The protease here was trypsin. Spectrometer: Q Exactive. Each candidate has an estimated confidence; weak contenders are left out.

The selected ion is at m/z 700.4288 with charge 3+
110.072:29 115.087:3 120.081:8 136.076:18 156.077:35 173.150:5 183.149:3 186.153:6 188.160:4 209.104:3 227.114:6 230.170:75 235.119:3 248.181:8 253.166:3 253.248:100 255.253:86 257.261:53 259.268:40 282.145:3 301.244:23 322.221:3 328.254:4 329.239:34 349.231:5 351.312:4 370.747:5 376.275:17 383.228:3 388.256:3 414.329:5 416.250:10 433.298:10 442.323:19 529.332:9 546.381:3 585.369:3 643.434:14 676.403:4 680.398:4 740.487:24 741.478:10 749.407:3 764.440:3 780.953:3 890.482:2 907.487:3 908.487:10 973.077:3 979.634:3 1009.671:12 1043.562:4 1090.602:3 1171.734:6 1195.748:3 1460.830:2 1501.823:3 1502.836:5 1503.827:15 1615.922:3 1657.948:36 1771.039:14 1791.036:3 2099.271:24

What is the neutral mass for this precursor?
The m/z less the proton mass (1.00728), all multiplied by 3, is 2098.265 Da.

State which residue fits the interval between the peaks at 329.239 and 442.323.
With a residue mass of 113.084, leucine or isoleucine (L/I) matches the gap of 113.084.

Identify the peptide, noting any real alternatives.
[TMT6plex]-VLPTTYGELRPPLGK[TMT6plex], 99%

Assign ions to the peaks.
376.275: y1 +K[TMT6plex]
433.298: y2 +G
546.381: y3 +L
643.434: y4 +P
322.221: y4^2
740.487: y5 +P
370.747: y5^2
1009.671: y7 +LR
1195.748: y9 +GE
780.953: y12^2 +TTY
1657.948: y13 +P
1771.039: y14 +L
329.239: b1 +[TMT6plex]-V
442.323: b2 +L
741.478: b5 +PTT
1090.602: b8 +YGE
680.398: b10^2 +LR
301.244: a1
414.329: a2
2099.271: precursor
136.076: immonium Y
230.170: tag ion

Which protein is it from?
SIT4 phosphatase-associated family protein (KIW84_057722, A0A9D4X3W2, Pisum sativum), residues 390 to 404.

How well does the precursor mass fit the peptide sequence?
Compared with the calculated m/z (700.4258), the error amounts to +4.3 ppm.

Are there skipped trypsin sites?
Zero.

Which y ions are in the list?
y1, y2, y3, y4, y5, y7, y9, y12, y13 and y14.